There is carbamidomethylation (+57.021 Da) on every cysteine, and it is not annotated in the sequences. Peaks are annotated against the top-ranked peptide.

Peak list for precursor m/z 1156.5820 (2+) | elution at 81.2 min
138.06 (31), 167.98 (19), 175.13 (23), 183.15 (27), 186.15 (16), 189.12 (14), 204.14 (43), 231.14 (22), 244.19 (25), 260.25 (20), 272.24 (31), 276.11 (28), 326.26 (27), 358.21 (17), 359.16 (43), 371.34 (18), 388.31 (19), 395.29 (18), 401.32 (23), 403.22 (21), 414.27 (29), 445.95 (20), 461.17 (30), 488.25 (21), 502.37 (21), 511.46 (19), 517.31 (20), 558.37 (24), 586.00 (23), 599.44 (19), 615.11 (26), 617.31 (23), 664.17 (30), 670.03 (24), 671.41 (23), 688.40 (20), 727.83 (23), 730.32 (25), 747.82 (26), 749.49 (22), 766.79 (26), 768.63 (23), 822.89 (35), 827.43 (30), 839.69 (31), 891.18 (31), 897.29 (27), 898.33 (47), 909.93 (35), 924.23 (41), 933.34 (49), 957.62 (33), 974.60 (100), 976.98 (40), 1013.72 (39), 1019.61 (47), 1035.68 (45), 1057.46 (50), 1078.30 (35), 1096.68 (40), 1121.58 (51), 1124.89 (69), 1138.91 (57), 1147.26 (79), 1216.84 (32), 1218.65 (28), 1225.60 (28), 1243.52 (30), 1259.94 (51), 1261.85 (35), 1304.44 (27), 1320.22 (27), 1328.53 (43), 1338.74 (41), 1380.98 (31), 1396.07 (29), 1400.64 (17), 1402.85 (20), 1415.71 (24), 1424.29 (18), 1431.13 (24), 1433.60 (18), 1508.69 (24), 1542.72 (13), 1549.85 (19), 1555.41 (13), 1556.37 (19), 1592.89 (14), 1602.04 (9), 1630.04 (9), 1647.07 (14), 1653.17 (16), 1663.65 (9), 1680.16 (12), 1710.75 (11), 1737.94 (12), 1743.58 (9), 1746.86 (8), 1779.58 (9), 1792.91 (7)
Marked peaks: y(2) +LK 260.25, y(3) +Q 388.31, y(4) +N 502.37, y(5) +D 617.31, y(6) +L 730.32, y(8) +PF 974.60, y(9) +M[Oxidation] 1121.58, y(13)^2 768.63, y(14) +G 1592.89, y(17)^2 +QGS 933.34, b(14) 1338.74, y(3)-17 371.34, y(5)-18 599.44, b(4)-18 359.16, b(6)-18 558.37, b(18)-18 1792.91, a(9) 749.49, b(12) or y(20)^2 1078.30, p-18^2 1147.26
Putative peptide: VGYGAQGSGSTLIM[Oxidation]PFLDNQLK
Chance of being right: 0.99
Calculated mass: 2311.1518 Da; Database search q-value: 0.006; Order taken from the database: V1-A5, Q6-S8, S10-I13, P15-F16, L21-K22

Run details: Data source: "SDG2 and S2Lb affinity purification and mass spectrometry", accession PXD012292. In terms of species, the sample is from Arabidopsis thaliana. The sample: material: seedlings; time: 10 days old. Proteins were proteolysed with trypsin. The mass spectrometer used for acquisition was Orbitrap Fusion. The fragment scans are low resolution (about ±0.5 m/z).